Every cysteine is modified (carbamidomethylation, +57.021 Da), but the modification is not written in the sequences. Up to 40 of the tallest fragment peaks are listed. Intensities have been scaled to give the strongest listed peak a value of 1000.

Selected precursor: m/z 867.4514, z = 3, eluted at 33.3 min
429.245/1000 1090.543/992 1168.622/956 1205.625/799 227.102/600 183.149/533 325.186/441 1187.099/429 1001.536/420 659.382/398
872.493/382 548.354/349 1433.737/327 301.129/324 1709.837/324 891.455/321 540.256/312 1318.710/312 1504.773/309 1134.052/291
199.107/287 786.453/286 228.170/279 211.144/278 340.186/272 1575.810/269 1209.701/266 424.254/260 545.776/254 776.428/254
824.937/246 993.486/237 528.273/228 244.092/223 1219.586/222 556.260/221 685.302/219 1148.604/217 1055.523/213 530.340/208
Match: VKPELTDELAADLGFENVENLRK
Estimated confidence: 90%
Other possibilities: n/a
PTMs: none
Chemical formula: C114H186N30O39
Theoretical neutral mass: 2599.3493 Da
Precursor error: -6.5 ppm
Bond coverage: 11 of 22
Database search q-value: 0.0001
Species: Coprothermobacter proteolyticus
Residues the ladder does not order: V1-K2, P3-L9, N17-V18, N20-K23
Annotation: [(211.144, "b2-NH3"), (228.170, "b2"), (340.186, "internal PEL"), (530.340, "y4"), (556.260, "internal PELTD"), (659.382, "y5"), (685.302, "internal PELTDE"), (872.493, "y7"), (1001.536, "y8"), (1148.604, "y9"), (1187.099, "y21 2+"), (1205.625, "y10"), (1318.710, "y11"), (1433.737, "y12"), (1504.773, "y13"), (1575.810, "y14")]

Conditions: Sample conditions: organism: SEM1b microbial consortium (Ruminiclostridium thermocellum, Coprothermobacter proteolyticus, Methanothermobacter thermautotrophicus and others); material: cells from culture; medium: spruce cellulose medium; time: 18 h. Proteins were cut into peptides with trypsin. The instrument in this experiment was Q Exactive; ions were fragmented by HCD.